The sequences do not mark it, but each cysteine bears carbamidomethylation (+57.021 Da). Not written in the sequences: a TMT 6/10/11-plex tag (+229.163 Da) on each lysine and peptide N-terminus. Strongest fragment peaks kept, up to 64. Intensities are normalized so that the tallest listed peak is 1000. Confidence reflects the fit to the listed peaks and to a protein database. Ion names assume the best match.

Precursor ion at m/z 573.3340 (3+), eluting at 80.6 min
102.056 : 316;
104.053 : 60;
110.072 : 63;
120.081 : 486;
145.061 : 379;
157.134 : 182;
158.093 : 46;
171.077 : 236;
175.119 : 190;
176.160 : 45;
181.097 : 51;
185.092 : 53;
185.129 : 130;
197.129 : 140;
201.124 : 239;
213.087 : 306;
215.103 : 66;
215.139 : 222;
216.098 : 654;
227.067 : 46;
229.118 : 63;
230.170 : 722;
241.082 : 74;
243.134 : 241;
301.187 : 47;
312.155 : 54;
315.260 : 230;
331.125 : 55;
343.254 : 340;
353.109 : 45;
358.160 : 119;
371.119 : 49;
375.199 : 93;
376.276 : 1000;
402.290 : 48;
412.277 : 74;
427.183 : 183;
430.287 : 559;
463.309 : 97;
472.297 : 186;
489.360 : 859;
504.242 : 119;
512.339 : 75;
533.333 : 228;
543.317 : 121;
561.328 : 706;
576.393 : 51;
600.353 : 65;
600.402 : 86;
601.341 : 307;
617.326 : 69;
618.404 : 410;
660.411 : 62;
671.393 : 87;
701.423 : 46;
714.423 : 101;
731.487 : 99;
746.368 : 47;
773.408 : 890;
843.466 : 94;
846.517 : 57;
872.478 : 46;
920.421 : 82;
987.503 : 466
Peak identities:
m/z 376.28: y1
m/z 489.36: y2
m/z 618.40: y3
m/z 731.49: y4
m/z 846.52: y5
m/z 343.25: b1
m/z 430.29: b2
m/z 561.33: b3
m/z 773.41: b5
m/z 872.48: b6
m/z 987.50: b7
m/z 412.28: b2-18
m/z 543.32: b3-18
m/z 315.26: a1
m/z 402.29: a2
m/z 533.33: a3
m/z 185.09: PD-28 internal
m/z 201.12: DL-28 internal
m/z 213.09: PD internal
m/z 215.10: DV internal
m/z 215.14: LE-28 internal
m/z 229.12: DL internal
m/z 243.13: LE internal
m/z 312.16: PDV internal
m/z 358.16: DLE internal
m/z 427.18: PDVD internal
m/z 102.06: immonium E
m/z 104.05: immonium M
m/z 230.17: cleaved tag
Sequences that fit:
  ISMPDVDLELK (99%)
Formula: C71[13C]8H134N14[15N]2O23S
Mass error: +3.7 ppm
Matched intensity: 66%
Cleavages seen: 9 of 10
Source protein: AHNAK nucleoprotein (Ahnak, E9Q616)
Order taken from the database: P4-D5
Probably co-isolated: IEELEEEIEAER, 3+, precursor 573.30. Ions: y1 175.12, y3 375.20, b2 472.30, y4 504.24, b3 601.34, y5 617.33, b4 714.42, y6 746.37, b5 843.47

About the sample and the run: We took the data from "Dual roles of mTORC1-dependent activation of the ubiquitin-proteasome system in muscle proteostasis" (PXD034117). Organism(s): Mus musculus. Recorded for this sample: material: skeletal muscle. Proteins were digested with trypsin. Mass spectrometer used: Q Exactive HF.